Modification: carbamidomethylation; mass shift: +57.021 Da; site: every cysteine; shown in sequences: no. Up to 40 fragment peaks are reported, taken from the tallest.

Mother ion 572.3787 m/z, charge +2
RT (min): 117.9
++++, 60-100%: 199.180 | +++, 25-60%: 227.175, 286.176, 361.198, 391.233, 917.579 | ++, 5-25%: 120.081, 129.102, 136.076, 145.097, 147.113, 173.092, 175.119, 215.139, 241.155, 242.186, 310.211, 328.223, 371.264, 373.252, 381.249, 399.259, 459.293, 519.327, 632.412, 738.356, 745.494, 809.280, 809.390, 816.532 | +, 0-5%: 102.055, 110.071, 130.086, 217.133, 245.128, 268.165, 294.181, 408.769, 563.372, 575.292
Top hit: LITAIIKPFK
Match probability: 0.99
Elemental formula: C57H98N12O12
Theoretical neutral mass: 1142.7427 Da
Mass error: +0.1 ppm
Explained intensity: 85%
Bonds covered: 8 of 9
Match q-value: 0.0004
Observed mass: 1142.743 Da
Order not fixed by the main ion series: none
Fragment annotation: F immonium at 120.081 | y1-H2O at 129.102 | y1-NH3 at 130.086 | int(TA-CO) at 145.097 | y1 at 147.113 | int(TA) at 173.092 | a2 at 199.180 | int(IT) at 215.139 | int(PF-CO) at 217.133 | b2 at 227.175 | int(IK) at 242.186 | int(PF) at 245.128 | int(ITA-H2O) at 268.165 | int(ITA) at 286.176 | y2 at 294.181 | b3-H2O at 310.211 | b3 at 328.223 | a4 at 371.264 | y6++ at 373.252 | b4-H2O at 381.249 | y3 at 391.233 | b4 at 399.259 | y7++ at 408.769 | y8++ at 459.293 | y4 at 519.327 | precursor-H2O++ at 563.372 | y5 at 632.412 | y6 at 745.494 | y7 at 816.532 | y8 at 917.579

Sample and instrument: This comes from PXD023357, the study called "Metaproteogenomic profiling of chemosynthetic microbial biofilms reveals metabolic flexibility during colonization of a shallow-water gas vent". Sample details: organism: microbial mat metagenome (Epsilon- and Gammaproteobacteria); material: filamentous microbial biofilm; setting: shallow-water marine gas vent, about 3 m depth; extract: total protein, Laemmli buffer and urea, in-gel trypsin digest; method: label-free nanoLC-MS/MS, C18, Q Exactive HF, data-dependent acquisition. The digest was prepared with trypsin.